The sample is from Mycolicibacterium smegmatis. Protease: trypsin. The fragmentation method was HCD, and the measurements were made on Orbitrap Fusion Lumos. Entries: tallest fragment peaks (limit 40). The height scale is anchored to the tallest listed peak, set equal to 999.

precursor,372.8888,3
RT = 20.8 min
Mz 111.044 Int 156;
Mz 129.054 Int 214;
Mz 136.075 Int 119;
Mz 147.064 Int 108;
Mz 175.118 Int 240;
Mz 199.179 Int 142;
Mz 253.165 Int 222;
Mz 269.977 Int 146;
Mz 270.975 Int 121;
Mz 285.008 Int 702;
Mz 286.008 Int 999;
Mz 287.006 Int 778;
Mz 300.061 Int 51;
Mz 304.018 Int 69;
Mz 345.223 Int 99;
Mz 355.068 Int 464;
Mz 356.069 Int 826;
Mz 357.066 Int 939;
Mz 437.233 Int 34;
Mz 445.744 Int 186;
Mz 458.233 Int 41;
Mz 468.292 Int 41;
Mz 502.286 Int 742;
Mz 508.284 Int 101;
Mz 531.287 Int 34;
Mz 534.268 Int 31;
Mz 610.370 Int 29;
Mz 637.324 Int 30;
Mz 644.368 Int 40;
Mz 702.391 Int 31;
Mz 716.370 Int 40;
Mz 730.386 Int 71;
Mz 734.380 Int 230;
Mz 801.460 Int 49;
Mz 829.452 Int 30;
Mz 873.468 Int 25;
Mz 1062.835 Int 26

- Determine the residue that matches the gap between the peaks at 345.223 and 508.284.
  They sit 163.061 apart, and that matches tyrosine (Y) (residue mass 163.063).

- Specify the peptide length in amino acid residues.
  A total of 9 residues.

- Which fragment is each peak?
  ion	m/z
y8++	502.29
y1	175.12
y6	734.38
y7++	445.74
a2	199.18
imm. Y	136.08
y4	508.28
y3	345.22
y6-H2O	716.37
y7-NH3++	437.23
y5	637.32

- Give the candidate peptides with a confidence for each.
  * ILRPEYAVR	very strong, 99%

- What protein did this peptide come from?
  Glycosyl transferase (MSMEG_0392, A0QPG7), residues 465 to 473; the same sequence is also encoded elsewhere (other genes: 1).

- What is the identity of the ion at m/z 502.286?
  The signal at m/z 502.286 is annotated y8++: the last 8 residues (LRPEYAVR), charge 2+.